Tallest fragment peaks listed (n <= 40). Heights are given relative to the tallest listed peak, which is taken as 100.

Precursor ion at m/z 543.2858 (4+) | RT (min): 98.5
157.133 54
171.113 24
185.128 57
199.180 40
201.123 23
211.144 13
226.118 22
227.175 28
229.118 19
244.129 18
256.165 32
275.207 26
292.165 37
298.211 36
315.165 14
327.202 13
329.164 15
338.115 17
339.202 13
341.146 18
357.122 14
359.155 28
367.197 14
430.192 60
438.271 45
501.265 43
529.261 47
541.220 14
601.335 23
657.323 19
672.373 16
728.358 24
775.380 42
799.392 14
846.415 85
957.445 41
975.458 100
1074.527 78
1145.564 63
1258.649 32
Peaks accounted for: 275.21 (y2 +KK), 438.27 (y3 +Y), 601.34 (y4 +Y), 672.37 (y5 +A), 775.38 (y6 +C), 846.42 (y7 +A), 975.46 (y8 +E), 1074.53 (y9 +V), 1145.56 (y10 +A), 1258.65 (y11 +L), 244.13 (b2 +DK), 359.16 (b3 +D), 430.19 (b4 +A), 529.26 (b5 +V), 657.32 (b6 +Q), 329.16 (b6++), 728.36 (b7 +A), 799.39 (b8 +A), 957.45 (y8-H2O), 226.12 (b2-H2O), 341.15 (b3-H2O), 501.27 (a5), 157.13 (int(AI-CO)), 171.11 (int(AV)), 185.13 (int(AI)), 199.18 (int(IL-CO)), 201.12 (int(VE-CO)), 227.18 (int(IL)), 229.12 (int(VE)), 256.17 (int(AAI)), 292.17 (int(YK)), 298.21 (int(AIL)), 315.17 (int(KDA)), 338.12 (int(CAY))
Best hit: DKDAVQAAILAVEACAYYKK - 99%
Modified residues: none | Theoretical neutral mass: 2169.1140 Da | Explained intensity: 94% | Bonds covered: 17 of 19 | Precursor neutral mass: 2169.114 Da | Residues whose order the peaks leave open: D1-K2

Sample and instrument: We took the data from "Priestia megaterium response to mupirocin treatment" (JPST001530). Taxon: Priestia megaterium NBRC 15308 = ATCC 14581. The sample: strain: NBRC 15308 (ATCC 14581). Protease for the digest: trypsin. Spectra from Q Exactive.